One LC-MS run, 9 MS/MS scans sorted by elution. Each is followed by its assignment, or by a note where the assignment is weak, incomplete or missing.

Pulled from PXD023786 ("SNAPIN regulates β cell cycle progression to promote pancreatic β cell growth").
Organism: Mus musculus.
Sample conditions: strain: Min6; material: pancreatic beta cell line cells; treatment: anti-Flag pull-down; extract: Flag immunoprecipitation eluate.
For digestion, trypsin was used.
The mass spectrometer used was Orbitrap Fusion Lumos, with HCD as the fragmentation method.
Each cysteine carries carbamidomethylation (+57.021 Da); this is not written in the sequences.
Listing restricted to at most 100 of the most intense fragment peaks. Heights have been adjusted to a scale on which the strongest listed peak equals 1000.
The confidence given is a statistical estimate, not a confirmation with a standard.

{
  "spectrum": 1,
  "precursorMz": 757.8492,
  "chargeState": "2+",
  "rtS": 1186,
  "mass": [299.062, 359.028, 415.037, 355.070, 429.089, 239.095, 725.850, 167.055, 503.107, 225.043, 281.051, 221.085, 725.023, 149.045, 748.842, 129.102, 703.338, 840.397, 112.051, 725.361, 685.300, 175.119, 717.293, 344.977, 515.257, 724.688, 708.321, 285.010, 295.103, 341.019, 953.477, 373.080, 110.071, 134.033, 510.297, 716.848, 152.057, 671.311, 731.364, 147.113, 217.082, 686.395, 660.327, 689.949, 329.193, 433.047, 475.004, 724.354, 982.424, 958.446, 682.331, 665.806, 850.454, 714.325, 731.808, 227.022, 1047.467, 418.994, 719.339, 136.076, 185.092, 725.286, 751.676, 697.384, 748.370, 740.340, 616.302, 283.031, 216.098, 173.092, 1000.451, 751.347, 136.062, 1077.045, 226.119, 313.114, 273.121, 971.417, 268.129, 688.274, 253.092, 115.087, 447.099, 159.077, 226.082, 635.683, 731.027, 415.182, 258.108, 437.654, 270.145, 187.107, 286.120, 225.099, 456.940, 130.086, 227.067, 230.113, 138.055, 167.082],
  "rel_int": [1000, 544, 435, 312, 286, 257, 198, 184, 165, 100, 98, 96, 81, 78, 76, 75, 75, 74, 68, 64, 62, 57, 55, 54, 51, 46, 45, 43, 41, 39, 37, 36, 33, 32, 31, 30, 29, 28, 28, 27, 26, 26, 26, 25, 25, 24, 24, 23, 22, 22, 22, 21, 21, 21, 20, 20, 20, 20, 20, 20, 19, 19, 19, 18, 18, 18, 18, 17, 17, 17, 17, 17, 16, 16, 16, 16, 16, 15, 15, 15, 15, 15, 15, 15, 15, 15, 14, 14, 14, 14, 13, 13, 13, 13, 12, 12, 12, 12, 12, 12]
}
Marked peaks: 175.119 y1, 515.257 y5, 616.302 y6, 703.338 y7, 840.397 y8, 953.477 y9, 665.806 y12²⁺, 714.325 y13²⁺, 185.092 b2, 415.182 b4, 1000.451 b9, 273.121 y2-NH3, 682.331 y13-CH4SO²⁺, 167.082 b2-H2O, 268.129 b3-H2O, 982.424 b9-H2O, 725.850 precursor-CH4SO²⁺, 748.842 precursor-H2O²⁺, 110.071 immonium H
Peptide call: SPTEM[Oxidation]LHSTPAGDR - good, 90%
Formula: C61H99N19O24S | Explained intensity: 13%

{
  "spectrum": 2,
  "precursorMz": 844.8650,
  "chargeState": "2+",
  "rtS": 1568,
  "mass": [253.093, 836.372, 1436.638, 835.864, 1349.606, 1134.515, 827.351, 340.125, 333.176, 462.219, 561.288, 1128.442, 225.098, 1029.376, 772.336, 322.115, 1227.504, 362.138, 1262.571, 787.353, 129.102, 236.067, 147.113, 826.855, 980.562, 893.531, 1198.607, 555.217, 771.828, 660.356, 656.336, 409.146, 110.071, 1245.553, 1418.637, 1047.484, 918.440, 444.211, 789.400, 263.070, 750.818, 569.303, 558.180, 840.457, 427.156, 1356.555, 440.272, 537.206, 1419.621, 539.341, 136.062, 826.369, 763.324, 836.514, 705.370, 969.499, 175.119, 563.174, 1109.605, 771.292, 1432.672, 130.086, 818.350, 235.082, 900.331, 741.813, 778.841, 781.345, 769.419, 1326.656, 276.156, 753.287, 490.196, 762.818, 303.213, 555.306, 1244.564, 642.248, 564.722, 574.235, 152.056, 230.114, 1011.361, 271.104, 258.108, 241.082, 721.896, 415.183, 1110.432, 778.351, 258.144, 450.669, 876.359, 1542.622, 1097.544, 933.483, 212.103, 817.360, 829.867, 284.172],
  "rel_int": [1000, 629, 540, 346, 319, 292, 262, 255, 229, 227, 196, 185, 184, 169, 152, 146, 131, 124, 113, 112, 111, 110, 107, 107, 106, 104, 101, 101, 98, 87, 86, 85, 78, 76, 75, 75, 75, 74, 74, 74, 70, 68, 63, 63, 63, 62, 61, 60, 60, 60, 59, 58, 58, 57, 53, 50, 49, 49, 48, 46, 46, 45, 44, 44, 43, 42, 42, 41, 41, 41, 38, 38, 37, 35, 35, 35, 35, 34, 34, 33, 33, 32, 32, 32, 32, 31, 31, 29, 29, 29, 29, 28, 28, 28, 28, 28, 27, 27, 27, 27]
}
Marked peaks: 147.113 y1, 276.156 y2, 333.176 y3, 462.219 y4, 561.288 y5, 660.356 y6, 789.400 y7, 918.440 y8, 1047.484 y9, 1134.515 y10, 1262.571 y11, 1349.606 y12, 1436.638 y13, 787.353 y14²⁺, 253.093 b2, 340.125 b3, 427.156 b4, 555.217 b5, 642.248 b6, 771.292 b7, 900.331 b8, 450.669 b8²⁺, 1029.376 b9, 1128.442 b10, 564.722 b10²⁺, 1227.504 b11, 1356.555 b12, 1542.622 b14, 129.102 y1-H2O, 130.086 y1-NH3, 258.144 y2-H2O, 444.211 y4-H2O, 1244.564 y11-H2O, 1245.553 y11-NH3, 1418.637 y13-H2O, 1419.621 y13-NH3, 778.351 y14-H2O²⁺, 778.841 y14-NH3²⁺, 235.082 b2-H2O, 322.115 b3-H2O, 409.146 b4-H2O, 537.206 b5-H2O, 1011.361 b9-H2O, 1110.432 b10-H2O, 225.098 a2, 835.864 precursor-H2O²⁺, 415.183 VEGE internal, 110.071 immonium H, 836.372 precursor-H2O²⁺ isotope
Peptide call: DHSSQSEEEVVEGEK - firm, 99%
Formula: C67H105N19O32 | Explained intensity: 69%

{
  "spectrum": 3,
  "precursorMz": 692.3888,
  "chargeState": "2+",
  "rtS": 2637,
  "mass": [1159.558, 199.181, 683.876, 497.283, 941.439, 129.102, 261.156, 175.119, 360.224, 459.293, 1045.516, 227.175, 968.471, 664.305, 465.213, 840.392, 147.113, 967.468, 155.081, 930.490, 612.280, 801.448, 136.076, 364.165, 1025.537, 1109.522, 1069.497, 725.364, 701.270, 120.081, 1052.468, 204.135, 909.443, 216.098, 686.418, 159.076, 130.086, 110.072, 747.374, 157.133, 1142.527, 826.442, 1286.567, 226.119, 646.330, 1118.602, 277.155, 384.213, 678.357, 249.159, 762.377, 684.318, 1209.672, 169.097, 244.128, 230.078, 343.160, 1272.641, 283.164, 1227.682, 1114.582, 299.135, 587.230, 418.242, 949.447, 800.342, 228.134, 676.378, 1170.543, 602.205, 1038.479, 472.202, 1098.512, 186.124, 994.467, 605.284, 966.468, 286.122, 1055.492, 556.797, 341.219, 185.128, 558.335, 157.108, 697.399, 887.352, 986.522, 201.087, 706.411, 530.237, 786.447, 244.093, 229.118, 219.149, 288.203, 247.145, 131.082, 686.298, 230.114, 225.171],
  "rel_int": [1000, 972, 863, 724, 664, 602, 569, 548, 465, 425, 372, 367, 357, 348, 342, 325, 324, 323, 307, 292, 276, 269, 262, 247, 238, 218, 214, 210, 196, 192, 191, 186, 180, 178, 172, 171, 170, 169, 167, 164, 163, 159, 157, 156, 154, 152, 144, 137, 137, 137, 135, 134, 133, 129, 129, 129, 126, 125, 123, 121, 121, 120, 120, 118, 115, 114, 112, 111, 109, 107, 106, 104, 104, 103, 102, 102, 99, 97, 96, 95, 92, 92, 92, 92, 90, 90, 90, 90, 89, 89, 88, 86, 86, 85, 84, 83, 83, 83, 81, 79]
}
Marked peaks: 175.119 y1, 558.335 y5, 786.447 y7, 986.522 y9, 1114.582 y10, 697.399 b6, 826.442 b7, 1025.537 b9, 157.108 y1-H2O, 683.876 precursor-NH3²⁺
Peptide call: RIQAEVEAQLAR - good, 90%
Formula: C58H102N20O19 | Explained intensity: 11%

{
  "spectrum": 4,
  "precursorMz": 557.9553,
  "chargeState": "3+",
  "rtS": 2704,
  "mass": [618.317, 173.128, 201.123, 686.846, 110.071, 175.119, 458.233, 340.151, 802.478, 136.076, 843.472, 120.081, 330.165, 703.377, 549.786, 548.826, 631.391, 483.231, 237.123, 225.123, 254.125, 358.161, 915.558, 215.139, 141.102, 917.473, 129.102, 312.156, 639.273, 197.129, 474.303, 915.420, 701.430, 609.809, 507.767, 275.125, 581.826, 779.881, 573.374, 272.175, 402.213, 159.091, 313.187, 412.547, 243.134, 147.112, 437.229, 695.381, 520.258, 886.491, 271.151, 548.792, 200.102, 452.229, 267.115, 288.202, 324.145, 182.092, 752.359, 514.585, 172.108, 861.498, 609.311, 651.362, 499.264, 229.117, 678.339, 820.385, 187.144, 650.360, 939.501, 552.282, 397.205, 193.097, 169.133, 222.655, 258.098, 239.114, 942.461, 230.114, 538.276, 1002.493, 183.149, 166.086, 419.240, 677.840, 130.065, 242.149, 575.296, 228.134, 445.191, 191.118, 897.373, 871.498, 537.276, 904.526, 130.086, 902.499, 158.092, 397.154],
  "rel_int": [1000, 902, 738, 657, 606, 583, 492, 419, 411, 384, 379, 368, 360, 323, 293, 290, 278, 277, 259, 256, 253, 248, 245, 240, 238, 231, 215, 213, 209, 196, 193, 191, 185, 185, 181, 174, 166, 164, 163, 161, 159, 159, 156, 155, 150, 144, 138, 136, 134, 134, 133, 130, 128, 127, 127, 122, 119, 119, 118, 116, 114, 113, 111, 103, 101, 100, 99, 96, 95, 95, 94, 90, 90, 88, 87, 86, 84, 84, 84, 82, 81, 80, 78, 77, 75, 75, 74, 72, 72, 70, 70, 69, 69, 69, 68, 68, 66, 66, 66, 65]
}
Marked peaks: 175.119 y1, 272.175 y2, 172.108 y3²⁺, 1002.493 y10, 537.276 y11²⁺, 609.311 y13²⁺, 779.881 y16²⁺, 520.258 y16³⁺, 242.149 b2, 158.092 y1-NH3, 225.123 b2-NH3, 191.118 b3-NH3²⁺, 552.282 precursor-NH3³⁺, 136.076 immonium Y
Peptide call: LQRGGSAPEGAAYAAPR - tentative, 60%
Likely also present: QAITQVVISR [z=2] - 200.102 b2, 313.187 b3, 474.303 y4, 573.374 y5, 701.430 y6, 802.478 y7, 915.558 y8

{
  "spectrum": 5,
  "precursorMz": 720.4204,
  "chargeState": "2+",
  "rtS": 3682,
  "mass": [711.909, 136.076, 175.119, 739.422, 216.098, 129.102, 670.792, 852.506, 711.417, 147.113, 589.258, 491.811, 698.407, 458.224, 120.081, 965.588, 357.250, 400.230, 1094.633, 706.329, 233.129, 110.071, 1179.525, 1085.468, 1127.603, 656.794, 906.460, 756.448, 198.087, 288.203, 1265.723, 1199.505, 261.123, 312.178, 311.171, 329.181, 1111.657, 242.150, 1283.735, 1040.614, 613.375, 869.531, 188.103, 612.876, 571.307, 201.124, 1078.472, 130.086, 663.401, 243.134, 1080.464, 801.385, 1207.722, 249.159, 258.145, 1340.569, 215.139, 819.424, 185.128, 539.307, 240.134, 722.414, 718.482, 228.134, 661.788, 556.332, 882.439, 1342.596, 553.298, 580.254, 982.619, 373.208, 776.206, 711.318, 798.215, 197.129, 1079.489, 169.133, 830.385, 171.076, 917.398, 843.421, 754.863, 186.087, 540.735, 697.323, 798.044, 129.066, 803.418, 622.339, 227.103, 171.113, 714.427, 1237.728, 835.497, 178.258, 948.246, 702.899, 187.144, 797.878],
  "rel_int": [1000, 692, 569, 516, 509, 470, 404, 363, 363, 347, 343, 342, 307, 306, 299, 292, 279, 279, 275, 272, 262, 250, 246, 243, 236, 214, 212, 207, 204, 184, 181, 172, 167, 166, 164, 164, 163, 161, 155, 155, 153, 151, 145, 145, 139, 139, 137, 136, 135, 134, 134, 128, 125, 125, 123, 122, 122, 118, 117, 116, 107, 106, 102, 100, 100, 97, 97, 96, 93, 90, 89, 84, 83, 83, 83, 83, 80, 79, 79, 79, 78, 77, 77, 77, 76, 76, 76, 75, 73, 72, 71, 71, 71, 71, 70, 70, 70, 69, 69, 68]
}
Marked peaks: 175.119 y1, 400.230 y3, 556.332 y4, 756.448 y6, 869.531 y7, 982.619 y8, 491.811 y8²⁺, 1111.657 y9, 612.876 y10²⁺, 663.401 y11²⁺, 216.098 b2, 329.181 b3, 458.224 b4, 571.307 b5, 1040.614 b9, 1265.723 b11, 539.307 y4-NH3, 739.422 y6-NH3, 852.506 y7-NH3, 965.588 y8-NH3, 1094.633 y9-NH3, 1207.722 y10-NH3, 198.087 b2-H2O, 311.171 b3-H2O, 553.298 b5-H2O, 188.103 a2, 1237.728 a11, 711.417 precursor-H2O²⁺, 711.909 precursor-NH3²⁺, 187.144 TL-CO internal, 197.129 TL-H2O internal, 201.124 TV internal, 215.139 TL internal, 243.134 LE internal, 613.375 y10²⁺ isotope
Peptide call: NTLELITVRPQR - firm, 99%
Formula: C62H110N20O19 | Explained intensity: 45%

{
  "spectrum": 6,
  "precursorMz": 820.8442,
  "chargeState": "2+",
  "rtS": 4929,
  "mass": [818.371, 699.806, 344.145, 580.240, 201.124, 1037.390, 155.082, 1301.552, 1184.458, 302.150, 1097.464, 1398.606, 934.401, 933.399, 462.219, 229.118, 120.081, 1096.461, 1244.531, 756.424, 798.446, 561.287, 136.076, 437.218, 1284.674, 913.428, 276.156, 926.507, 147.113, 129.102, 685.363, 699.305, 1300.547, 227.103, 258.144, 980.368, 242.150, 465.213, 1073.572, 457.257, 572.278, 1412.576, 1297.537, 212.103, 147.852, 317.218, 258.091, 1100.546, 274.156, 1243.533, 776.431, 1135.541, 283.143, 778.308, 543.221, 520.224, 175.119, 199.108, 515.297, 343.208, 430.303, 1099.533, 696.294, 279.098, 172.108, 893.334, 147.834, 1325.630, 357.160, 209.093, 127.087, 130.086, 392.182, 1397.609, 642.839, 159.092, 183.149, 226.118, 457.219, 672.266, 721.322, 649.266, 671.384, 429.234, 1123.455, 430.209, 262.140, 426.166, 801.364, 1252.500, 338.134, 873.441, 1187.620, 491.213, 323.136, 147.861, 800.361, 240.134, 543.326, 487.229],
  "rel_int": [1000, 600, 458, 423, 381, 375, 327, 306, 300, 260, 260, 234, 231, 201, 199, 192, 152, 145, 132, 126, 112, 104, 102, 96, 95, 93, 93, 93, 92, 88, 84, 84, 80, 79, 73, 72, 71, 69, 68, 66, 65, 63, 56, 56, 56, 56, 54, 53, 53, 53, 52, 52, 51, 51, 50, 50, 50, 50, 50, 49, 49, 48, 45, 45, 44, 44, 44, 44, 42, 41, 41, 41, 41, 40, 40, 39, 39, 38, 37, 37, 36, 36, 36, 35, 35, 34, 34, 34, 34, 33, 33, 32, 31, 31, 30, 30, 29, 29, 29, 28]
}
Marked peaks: 147.113 y1, 262.140 y2, 520.224 y4, 649.266 y5, 778.308 y6, 893.334 y7, 980.368 y8, 1037.390 y9, 1184.458 y10, 1297.537 y11, 1412.576 y12, 229.118 b2, 344.145 b3, 129.102 y1-H2O, 130.086 y1-NH3, 201.124 a2, 120.081 immonium F
Peptide call: DIDLFGSDEEEEDK - firm, 99%
Formula: C68H101N15O32 | Explained intensity: 24%
Likely also present: AGLPGFYDPCVGEEK [z=2] - 242.150 b3, 276.156 y2, 462.219 y4, 561.287 y5, 721.322 y6, 818.371 y7, 933.399 y8, 1096.461 y9, 1243.533 y10, 1300.547 y11, 1397.609 y12

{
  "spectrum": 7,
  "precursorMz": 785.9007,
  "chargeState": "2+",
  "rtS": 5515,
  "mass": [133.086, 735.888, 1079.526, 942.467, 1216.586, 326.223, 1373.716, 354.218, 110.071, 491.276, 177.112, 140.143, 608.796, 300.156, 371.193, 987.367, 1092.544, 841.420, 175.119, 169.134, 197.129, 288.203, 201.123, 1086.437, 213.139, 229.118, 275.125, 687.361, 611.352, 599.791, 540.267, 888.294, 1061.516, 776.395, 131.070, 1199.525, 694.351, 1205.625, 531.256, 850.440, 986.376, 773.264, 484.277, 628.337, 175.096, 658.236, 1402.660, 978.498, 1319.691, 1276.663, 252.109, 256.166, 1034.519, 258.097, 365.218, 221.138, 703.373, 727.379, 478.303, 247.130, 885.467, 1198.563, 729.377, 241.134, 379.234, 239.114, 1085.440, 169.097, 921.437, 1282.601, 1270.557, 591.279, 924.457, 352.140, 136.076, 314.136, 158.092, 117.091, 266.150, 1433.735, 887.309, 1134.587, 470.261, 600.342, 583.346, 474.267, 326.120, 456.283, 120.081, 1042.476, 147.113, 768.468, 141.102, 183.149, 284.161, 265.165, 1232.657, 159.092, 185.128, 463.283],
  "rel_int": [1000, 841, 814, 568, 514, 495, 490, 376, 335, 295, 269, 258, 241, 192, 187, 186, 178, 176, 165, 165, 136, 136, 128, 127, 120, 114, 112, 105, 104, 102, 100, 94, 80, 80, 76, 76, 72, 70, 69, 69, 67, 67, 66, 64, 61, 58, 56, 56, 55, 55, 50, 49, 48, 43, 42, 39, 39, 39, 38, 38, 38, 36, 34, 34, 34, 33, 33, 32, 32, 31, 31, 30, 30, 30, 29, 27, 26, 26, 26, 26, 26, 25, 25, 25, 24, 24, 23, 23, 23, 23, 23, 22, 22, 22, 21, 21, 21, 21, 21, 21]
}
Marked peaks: 175.119 y1, 921.437 y7, 1034.519 y8, 1232.657 y10, 1319.691 y11, 1433.735 y12, 252.109 b2, 158.092 y1-NH3, 110.071 immonium H, 136.076 immonium Y, 159.092 immonium W
Peptide call: HNSVVLGWPYGWR - good, 90%
Formula: C75H103N21O17 | Explained intensity: 7%
Likely also present: VPPAINQFTQALDR [z=2] - 197.129 b2, 365.218 b4, 474.267 y4, 478.303 b5, 703.373 y6, 850.440 y7, 978.498 y8, 1092.544 y9, 1205.625 y10, 1276.663 y11, 1373.716 y12

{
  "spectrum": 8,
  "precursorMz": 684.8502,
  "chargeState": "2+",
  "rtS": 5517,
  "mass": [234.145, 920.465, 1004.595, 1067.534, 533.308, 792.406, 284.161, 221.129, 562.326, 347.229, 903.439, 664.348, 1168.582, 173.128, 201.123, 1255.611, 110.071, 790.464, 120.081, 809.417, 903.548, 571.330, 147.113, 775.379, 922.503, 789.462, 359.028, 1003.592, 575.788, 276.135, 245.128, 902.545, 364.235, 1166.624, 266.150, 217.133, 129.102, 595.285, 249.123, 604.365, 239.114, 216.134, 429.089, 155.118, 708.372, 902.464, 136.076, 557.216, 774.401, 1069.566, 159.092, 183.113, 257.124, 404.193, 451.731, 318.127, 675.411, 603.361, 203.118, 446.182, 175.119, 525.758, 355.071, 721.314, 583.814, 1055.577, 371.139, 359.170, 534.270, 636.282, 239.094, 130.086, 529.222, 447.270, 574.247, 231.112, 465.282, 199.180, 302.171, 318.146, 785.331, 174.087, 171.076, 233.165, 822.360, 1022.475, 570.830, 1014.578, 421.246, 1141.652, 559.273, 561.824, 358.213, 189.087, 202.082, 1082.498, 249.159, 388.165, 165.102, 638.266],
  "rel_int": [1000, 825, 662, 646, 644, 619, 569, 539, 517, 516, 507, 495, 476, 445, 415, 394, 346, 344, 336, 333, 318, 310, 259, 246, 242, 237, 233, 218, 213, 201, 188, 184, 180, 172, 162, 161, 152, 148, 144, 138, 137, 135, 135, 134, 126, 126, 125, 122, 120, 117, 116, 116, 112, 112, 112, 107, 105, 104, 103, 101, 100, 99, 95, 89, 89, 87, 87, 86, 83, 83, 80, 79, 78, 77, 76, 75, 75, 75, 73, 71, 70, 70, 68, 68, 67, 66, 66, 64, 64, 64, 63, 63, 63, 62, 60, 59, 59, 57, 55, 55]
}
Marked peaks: 147.113 y1, 234.145 y2, 347.229 y3, 533.308 y4, 1168.582 y9, 201.123 b2, 1022.475 b8, 129.102 y1-H2O, 130.086 y1-NH3, 216.134 y2-H2O, 575.788 y9-H2O²⁺, 183.113 b2-H2O, 559.273 b9-H2O²⁺, 173.128 a2, 359.170 RDS internal, 388.165 SNW internal, 136.076 immonium Y, 159.092 immonium W
Peptide call: SLYRDSNWISK - good, 95%
Formula: C61H93N17O19 | Explained intensity: 25%
Likely also present: LLHTISVPALFR [z=2] - 175.119 y1, 364.235 b3, 465.282 b4, 603.361 y5, 789.462 y7, 902.545 y8, 1003.592 y9

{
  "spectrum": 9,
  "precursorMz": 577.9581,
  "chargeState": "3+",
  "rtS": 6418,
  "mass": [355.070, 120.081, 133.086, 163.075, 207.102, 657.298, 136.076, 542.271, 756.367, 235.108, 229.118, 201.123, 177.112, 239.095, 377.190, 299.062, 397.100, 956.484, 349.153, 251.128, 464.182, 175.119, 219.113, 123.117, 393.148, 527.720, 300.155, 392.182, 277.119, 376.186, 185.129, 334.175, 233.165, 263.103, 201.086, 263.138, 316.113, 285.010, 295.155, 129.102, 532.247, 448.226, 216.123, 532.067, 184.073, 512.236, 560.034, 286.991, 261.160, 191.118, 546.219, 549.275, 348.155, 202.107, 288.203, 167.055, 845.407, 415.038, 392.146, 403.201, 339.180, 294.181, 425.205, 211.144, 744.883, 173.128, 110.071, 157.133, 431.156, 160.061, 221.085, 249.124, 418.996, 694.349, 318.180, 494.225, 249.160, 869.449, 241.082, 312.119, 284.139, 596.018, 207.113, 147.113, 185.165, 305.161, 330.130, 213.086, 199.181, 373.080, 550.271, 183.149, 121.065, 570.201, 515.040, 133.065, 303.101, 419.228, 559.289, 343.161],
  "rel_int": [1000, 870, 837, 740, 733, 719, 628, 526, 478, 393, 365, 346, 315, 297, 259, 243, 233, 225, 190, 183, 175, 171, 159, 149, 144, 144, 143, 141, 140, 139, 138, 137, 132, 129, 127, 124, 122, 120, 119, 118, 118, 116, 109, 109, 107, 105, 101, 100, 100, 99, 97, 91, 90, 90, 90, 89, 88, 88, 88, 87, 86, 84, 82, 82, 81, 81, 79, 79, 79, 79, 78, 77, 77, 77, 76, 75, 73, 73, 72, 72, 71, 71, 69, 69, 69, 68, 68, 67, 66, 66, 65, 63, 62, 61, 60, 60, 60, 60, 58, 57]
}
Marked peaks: 175.119 y1, 542.271 y4, 657.298 y5, 756.367 y6, 869.449 y7, 956.484 y8, 330.130 b3, 305.161 y2-NH3, 241.082 b2-H2O, 312.119 b3-H2O, 425.205 b4-H2O, 512.236 b5-H2O, 845.407 b8-H2O, 334.175 SFV internal, 419.228 ALSF internal, 120.081 immonium F, 136.076 immonium Y
Peptide call: EEALSFVSLVDGYFR - firm, 99%
Formula: C80H118N18O25 | Explained intensity: 26%